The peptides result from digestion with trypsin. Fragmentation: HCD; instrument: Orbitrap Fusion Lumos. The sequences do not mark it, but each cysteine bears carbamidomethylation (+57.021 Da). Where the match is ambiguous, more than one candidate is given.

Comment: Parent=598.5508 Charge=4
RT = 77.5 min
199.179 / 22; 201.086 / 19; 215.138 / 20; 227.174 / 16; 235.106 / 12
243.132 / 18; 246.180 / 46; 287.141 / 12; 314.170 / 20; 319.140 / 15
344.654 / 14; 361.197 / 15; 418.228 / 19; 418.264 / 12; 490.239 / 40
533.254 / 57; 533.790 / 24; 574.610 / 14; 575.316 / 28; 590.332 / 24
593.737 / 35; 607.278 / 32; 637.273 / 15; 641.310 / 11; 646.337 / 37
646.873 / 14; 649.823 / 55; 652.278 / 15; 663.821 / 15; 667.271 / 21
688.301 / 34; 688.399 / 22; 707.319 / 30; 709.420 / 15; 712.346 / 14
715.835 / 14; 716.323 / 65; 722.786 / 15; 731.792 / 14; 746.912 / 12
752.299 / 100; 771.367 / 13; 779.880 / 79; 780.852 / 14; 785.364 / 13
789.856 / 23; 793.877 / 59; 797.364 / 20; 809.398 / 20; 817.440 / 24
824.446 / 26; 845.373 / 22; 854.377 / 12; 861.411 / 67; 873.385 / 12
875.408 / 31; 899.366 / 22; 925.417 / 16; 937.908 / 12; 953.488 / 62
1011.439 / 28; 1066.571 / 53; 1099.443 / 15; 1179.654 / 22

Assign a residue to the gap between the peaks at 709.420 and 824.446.
They sit 115.026 apart, and that matches aspartate (D) (residue mass 115.027).

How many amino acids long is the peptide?
The peptide is 20 residues long.

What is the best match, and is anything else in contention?
#1 RGFEM[Oxidation]DFAELLLEDYKASLK, probability 0.99

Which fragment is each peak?
y4 (418.264) | y6 (709.420) | y7 (824.446) | y8 (953.488) | y9 (1066.571) | y9^2+ (533.790) | y10 (1179.654) | y10^2+ (590.332) | y11^2+ (646.873) | y13^2+ (746.912) | b3 (361.197) | b4 (490.239) | b5 (637.273) | b5^2+ (319.140) | b6 (752.299) | b7 (899.366) | b9 (1099.443) | b6-64 (688.301) | int(AEL) (314.170)

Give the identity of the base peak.
Peak at m/z 752.299, assigned b6: the first 6 residues (RGFEMD), charge 1+.